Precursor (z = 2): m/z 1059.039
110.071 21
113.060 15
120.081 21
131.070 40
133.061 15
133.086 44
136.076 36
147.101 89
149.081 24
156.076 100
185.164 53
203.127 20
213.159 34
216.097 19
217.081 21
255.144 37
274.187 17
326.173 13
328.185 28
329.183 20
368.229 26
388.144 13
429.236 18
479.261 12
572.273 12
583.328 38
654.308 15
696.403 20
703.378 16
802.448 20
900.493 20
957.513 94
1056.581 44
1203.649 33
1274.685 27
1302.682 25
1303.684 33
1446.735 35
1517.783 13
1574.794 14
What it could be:
#1 LVDTNGAGDAFVGGFLSQLVH	firm, 99%
PTMs: none
Molecular formula: C95H145N25O30
Calculated mass: 2116.0589 Da
Bond coverage: 15 of 20
Neutral mass: 2116.063 Da
Specificity: one end was not made by the enzyme
What each peak is:
156.08  y1
255.14  y2
368.23  y3
696.40  y6
900.49  y8
957.51  y9
1056.58  y10
1203.65  y11
1274.69  y12
1446.74  y14
1517.78  y15
1574.79  y16
213.16  b2
328.19  b3
429.24  b4
479.26  y4-NH3
654.31  b7-NH3
185.16  a2
216.10  internal TN
217.08  internal DT
329.18  internal LSQ
388.14  internal DTNG
110.07  H immonium
120.08  F immonium

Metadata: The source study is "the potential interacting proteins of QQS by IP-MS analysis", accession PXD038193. The origin of the sample is Arabidopsis thaliana. Sample details: material: anthers; time: flower stage 12-15; genotype: wild type; extract: anti-FLAG immunoprecipitation. The protease here was trypsin. The peptide ions were fragmented by HCD; the mass spectrometer was LTQ.